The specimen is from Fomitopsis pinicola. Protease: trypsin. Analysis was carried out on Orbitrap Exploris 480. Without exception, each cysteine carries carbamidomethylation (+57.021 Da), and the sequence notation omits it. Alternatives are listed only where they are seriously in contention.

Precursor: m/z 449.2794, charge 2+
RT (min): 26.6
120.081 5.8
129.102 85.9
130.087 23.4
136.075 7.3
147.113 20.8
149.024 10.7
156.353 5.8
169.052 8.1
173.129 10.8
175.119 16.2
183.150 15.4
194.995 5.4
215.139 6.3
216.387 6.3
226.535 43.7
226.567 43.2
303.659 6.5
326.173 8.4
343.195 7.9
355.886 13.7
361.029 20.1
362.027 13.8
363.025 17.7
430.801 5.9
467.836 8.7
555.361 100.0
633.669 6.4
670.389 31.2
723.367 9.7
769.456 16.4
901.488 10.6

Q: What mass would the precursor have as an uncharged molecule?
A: The value is 896.544 Da, the product of (m/z − 1.00728) and 2.

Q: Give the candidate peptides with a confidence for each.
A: KVDPLGLR (0.99)

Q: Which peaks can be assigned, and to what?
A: 175.119 [y1] | 326.173 [b3-NH3] | 343.195 [b3] | 555.361 [y5] | 670.389 [y6] | 769.456 [y7]

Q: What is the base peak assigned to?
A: For m/z 555.361, the assignment is y5: the last 5 residues (PLGLR), charge 1+.

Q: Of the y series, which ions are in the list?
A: y1, y5, y6 and y7.